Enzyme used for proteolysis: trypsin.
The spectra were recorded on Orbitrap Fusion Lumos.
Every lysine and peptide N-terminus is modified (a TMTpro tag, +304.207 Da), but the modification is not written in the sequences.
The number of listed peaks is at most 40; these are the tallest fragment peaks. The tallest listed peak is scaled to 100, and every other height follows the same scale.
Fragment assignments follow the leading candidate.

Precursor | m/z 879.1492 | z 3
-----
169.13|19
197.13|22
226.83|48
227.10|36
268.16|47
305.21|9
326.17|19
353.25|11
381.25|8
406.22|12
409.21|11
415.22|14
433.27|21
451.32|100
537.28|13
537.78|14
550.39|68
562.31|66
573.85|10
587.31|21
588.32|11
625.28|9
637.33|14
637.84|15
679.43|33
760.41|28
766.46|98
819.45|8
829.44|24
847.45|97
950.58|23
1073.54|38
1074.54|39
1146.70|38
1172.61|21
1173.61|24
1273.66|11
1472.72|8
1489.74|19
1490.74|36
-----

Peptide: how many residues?
Number of residues: 19.

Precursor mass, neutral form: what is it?
Evaluating 3 × (m/z − 1.00728) gives 2634.426 Da.

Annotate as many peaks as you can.
169.13: PV-CO internal | 197.13: PV internal | 227.10: EP internal | 268.16: PVA internal | 305.21: cleaved tag | 326.17: PEV internal | 381.25: PVAI internal | 433.27: b1 | 451.32: y1 | 550.39: y2 | 562.31: b2 | 573.85: y8(2+) | 679.43: y3 | 760.41: b4 | 766.46: y4 | 819.45: a5 | 829.44: b5-H2O | 847.45: b5 | 950.58: y6 | 1073.54: b7 | 1074.54: b7 iso1 | 1146.70: y8 | 1172.61: b8 | 1173.61: b8 iso1 | 1273.66: b9 | 1489.74: b11

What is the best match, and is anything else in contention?
QEPTSPEVTSEPVAISEVK (firm, 99%)

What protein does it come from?
Outer membrane protein beta-barrel domain-containing protein (Bd3226, Q6MID6), residues 21 to 39.